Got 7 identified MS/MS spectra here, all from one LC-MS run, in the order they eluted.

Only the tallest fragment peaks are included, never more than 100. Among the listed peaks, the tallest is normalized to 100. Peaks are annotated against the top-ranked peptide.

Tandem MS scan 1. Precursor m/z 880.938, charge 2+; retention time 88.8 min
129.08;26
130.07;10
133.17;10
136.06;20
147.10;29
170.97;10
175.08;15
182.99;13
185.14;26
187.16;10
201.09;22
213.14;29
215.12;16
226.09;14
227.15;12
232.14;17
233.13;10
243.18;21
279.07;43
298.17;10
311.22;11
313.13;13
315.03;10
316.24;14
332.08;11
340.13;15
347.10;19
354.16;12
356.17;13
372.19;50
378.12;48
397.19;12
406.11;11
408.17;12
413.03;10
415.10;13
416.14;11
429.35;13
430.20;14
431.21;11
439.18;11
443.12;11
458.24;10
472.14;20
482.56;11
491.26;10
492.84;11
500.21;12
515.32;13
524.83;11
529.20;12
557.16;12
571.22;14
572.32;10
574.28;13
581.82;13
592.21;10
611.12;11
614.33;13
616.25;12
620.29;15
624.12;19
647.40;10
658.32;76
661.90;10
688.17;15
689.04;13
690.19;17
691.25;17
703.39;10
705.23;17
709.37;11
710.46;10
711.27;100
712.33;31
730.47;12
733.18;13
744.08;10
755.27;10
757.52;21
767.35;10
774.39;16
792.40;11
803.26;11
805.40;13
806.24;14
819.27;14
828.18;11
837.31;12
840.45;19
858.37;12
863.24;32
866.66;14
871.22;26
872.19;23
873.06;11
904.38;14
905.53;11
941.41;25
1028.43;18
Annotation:
| m/z | ion |
|---|---|
| 147.10 | y1 |
| 372.19 | y3 |
| 500.21 | y5 |
| 614.33 | y7 |
| 711.27 | y8 |
| 840.45 | y9 |
| 941.41 | y10 |
| 1028.43 | y11 |
| 279.07 | b2 |
| 378.12 | b3 |
| 491.26 | b4 |
| 620.29 | b5 |
| 129.08 | y1-H2O |
| 354.16 | y3-H2O |
| 792.40 | a7 |
| 712.33 | y8+i |
Candidate: YDVLELSTEPGGGAPQK
Est. probability: 99%
Not ruled out: none
Mods: none
Explained intensity: 27%
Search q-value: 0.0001

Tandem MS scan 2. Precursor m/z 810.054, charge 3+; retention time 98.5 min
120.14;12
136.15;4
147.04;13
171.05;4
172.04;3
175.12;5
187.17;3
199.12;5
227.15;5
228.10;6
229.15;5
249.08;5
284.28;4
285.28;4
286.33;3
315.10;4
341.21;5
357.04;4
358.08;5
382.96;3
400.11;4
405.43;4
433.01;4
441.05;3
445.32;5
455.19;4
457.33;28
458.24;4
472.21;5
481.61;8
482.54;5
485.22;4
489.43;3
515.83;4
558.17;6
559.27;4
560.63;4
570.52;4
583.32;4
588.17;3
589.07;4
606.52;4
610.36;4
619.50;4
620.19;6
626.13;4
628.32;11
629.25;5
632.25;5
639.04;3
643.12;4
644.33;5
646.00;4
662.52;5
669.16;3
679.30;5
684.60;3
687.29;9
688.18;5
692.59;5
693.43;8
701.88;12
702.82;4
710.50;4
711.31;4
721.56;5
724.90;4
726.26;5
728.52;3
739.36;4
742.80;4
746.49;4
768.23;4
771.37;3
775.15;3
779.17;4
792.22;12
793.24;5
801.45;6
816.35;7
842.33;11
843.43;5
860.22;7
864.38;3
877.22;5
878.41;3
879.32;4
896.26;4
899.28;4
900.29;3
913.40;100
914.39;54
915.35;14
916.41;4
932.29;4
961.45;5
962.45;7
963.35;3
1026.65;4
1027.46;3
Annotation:
| m/z | ion |
|---|---|
| 175.12 | y1 |
| 687.29 | y6 |
| 816.35 | y7 |
| 913.40 | y8 |
| 457.33 | y8(2+) |
| 228.10 | b2 |
| 400.11 | b4 |
| 643.12 | b7 |
| 899.28 | b10 |
| 628.32 | b13(2+) |
| 792.22 | y14-H2O(2+) or y14-NH3(2+) |
| 120.14 | immonium F |
| 914.39 | y8+i |
Candidate: LNGDAGDQGAQNNFIPEELNVGR
Est. probability: 99%
Not ruled out: none
Mods: none
Explained intensity: 39%
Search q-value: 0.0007

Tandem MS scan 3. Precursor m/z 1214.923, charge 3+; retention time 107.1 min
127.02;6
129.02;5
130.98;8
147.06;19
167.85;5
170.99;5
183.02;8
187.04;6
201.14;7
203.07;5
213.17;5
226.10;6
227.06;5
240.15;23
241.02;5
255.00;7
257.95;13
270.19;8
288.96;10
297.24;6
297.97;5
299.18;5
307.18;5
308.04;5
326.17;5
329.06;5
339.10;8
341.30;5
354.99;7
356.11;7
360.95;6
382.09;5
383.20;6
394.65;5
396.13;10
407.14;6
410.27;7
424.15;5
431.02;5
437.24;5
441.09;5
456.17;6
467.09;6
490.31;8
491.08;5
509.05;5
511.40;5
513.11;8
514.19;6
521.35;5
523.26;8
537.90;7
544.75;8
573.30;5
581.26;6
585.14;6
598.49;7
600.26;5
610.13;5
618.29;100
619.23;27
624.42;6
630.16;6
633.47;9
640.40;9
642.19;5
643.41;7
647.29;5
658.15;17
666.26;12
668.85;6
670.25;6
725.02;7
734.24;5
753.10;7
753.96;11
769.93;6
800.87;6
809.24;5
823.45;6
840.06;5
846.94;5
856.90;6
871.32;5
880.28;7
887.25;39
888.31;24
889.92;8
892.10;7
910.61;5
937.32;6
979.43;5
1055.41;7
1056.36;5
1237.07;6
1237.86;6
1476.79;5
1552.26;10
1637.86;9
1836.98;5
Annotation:
| m/z | ion |
|---|---|
| 147.06 | y1 |
| 307.18 | y2 |
| 521.35 | y4 |
| 618.29 | y5 |
| 396.13 | y7(2+) |
| 887.25 | y8 |
| 1055.41 | y10 |
| 633.47 | y12(2+) |
| 1237.07 | y24(2+) |
| 257.95 | b3 |
| 129.02 | y1-H2O |
| 288.96 | y2-H2O |
| 600.26 | y5-H2O |
| 240.15 | b3-H2O |
| 523.26 | b6-H2O |
| 130.98 | a2 |
| 513.11 | a6 |
| 619.23 | y5+i |
| 888.31 | y8+i |
| 1056.36 | y10+i |
Candidate: ASVLGLGDGEEAAPPLRSDPEGGDSPLPAPGDPLTC(cam)K
Est. probability: 90%
Not ruled out: none
Mods: carbamidomethylation on C36
Explained intensity: 40%
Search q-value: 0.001

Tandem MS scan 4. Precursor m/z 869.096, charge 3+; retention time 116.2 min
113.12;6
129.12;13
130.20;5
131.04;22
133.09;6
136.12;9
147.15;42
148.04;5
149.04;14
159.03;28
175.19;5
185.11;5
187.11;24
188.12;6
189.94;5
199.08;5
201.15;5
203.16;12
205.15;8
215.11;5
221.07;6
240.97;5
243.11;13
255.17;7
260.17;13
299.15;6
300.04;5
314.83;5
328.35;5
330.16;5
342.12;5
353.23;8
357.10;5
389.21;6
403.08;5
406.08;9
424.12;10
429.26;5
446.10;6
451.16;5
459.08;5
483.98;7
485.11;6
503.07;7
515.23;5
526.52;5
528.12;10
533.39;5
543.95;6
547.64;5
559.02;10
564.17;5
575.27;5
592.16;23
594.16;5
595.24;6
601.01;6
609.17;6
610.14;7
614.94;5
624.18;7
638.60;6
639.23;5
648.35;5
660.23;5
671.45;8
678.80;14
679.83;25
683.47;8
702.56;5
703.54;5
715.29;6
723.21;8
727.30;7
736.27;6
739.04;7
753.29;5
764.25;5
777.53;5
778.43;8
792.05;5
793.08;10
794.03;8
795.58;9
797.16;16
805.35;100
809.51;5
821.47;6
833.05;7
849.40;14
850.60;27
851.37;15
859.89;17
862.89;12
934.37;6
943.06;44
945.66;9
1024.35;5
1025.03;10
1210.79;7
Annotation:
| m/z | ion |
|---|---|
| 175.19 | y1 |
| 403.08 | y3 |
| 715.29 | y6 |
| 614.94 | y11(2+) |
| 678.80 | y12(2+) |
| 793.08 | y14(2+) |
| 850.60 | y15(2+) |
| 943.06 | y17(2+) |
| 187.11 | b2 |
| 429.26 | b4 |
| 778.43 | b7 |
| 795.58 | b14(2+) |
| 859.89 | b15(2+) |
| 159.03 | a2 |
| 136.12 | immonium Y |
Candidate: SVLEEYGQDLDQLVEGDRVGVER
Est. probability: 99%
Not ruled out: none
Mods: none
Explained intensity: 22%
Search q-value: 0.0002

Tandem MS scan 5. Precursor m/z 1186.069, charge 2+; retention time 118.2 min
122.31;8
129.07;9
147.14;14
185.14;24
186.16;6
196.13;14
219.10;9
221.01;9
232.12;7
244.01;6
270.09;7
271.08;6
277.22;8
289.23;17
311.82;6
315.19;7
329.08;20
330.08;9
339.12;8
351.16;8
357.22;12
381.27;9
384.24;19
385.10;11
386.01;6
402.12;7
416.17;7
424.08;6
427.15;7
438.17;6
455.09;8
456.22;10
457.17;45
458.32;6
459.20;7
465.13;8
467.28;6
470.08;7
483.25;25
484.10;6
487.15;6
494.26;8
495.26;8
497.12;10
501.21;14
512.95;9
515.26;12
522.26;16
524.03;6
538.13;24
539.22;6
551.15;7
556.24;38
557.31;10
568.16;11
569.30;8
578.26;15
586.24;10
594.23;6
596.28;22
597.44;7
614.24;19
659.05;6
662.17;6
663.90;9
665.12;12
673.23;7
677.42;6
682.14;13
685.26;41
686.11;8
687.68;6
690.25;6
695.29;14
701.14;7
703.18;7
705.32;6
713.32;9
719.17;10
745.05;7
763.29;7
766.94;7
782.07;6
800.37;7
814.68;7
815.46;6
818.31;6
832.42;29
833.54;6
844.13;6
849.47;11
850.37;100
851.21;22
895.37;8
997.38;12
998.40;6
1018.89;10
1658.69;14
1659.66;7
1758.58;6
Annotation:
| m/z | ion |
|---|---|
| 522.26 | y4 |
| 682.14 | y5 |
| 850.37 | y7 |
| 997.38 | y8 |
| 1658.69 | y14 |
| 270.09 | b3 |
| 357.22 | b4 |
| 501.21 | b6 |
| 614.24 | b7 |
| 713.32 | b8 |
| 800.37 | b9 |
| 832.42 | y7-H2O |
| 196.13 | b2-NH3 |
| 339.12 | b4-H2O |
| 483.25 | b6-H2O |
| 596.28 | b7-H2O |
| 695.29 | b8-H2O |
| 185.14 | a2 |
| 329.08 | a4 |
| 586.24 | a7 |
| 685.26 | a8 |
| 484.10 | b6-H2O+i |
| 597.44 | b7-H2O+i |
| 833.54 | y7-H2O+i |
| 851.21 | y7+i |
| 998.40 | y8+i |
| 1659.66 | y14+i |
Candidate: VLGSGSLVSMQDEAFPAC(cam)KVEF
Est. probability: 90%
Not ruled out: none
Mods: carbamidomethylation on C18
Explained intensity: 42%
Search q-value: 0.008

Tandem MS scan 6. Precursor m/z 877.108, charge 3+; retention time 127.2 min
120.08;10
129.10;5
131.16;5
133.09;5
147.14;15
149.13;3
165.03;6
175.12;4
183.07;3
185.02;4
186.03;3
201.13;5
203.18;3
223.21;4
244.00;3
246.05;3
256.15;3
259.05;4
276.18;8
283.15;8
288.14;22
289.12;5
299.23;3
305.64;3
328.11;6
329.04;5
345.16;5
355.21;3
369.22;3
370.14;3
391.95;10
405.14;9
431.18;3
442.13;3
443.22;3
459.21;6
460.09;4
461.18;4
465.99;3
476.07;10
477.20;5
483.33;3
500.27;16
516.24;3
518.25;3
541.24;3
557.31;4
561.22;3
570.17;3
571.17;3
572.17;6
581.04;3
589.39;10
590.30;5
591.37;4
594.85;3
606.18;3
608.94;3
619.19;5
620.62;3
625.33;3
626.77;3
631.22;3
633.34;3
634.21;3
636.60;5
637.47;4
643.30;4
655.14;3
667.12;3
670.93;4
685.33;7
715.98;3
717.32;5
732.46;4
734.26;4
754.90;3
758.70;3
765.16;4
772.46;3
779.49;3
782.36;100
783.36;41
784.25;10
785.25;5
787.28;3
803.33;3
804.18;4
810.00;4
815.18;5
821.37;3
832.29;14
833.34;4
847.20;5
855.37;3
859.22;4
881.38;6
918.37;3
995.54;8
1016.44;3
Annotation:
| m/z | ion |
|---|---|
| 175.12 | y1 |
| 288.14 | y2 |
| 500.27 | y4 |
| 685.33 | y6 |
| 782.36 | y7 |
| 391.95 | y7(2+) |
| 881.38 | y8 |
| 995.54 | y9 |
| 276.18 | b2 |
| 405.14 | b3 |
| 476.07 | b4 |
| 717.32 | b6 |
| 832.29 | b7 |
| 589.39 | b5 or b10(2+) |
| 120.08 | immonium F |
| 783.36 | y7+i |
| 833.34 | b7+i |
Candidate: FQEALQDPFTLC(cam)LANVPGQPDLR
Est. probability: 99%
Not ruled out: none
Mods: carbamidomethylation on C12
Explained intensity: 47%
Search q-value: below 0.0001

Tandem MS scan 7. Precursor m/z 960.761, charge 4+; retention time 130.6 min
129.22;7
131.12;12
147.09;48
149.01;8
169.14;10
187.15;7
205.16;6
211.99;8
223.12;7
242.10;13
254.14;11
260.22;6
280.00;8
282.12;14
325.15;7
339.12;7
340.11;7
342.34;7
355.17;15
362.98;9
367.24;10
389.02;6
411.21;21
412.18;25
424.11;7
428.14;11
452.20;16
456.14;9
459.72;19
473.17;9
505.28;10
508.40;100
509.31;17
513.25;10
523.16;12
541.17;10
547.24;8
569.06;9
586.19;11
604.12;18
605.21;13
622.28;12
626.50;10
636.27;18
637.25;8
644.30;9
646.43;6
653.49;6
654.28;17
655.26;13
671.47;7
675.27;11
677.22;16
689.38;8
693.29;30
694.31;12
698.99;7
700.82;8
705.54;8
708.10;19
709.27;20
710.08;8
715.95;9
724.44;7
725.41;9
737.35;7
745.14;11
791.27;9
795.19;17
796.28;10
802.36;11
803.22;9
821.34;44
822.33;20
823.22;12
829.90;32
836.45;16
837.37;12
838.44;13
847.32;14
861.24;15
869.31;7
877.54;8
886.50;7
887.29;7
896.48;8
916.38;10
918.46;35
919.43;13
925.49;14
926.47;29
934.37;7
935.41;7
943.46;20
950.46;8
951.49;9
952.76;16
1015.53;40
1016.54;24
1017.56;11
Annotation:
| m/z | ion |
|---|---|
| 147.09 | y1 |
| 412.18 | y4 |
| 724.44 | y7 |
| 821.34 | y8 |
| 411.21 | y8(2+) |
| 918.46 | y9 |
| 459.72 | y9(2+) |
| 1015.53 | y10 |
| 508.40 | y10(2+) |
| 877.54 | y18(2+) |
| 260.22 | b3 |
| 541.17 | b6 |
| 654.28 | b7 |
| 242.10 | b3-H2O |
| 355.17 | b4-H2O |
| 452.20 | b5-H2O |
| 513.25 | a6 |
| 822.33 | y8+i |
| 919.43 | y9+i |
| 1016.54 | y10+i |
Candidate: TASLPAIPNPFPELTGAAPGSPPSVAPSSLPPPPSQPPAK
Est. probability: 90%
Not ruled out: none
Mods: none
Explained intensity: 36%
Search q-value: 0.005

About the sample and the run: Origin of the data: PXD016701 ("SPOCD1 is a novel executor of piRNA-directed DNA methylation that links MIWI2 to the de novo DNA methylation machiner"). Sample origin: Mus musculus. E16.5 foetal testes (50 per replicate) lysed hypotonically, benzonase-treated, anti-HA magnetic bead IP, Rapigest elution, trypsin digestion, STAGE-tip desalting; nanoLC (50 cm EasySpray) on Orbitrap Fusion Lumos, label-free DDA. The peptides come from proteins digested with trypsin. Instrument: Orbitrap Fusion Lumos; fragmentation: HCD. MS2 resolution: low (0.5 m/z tolerance).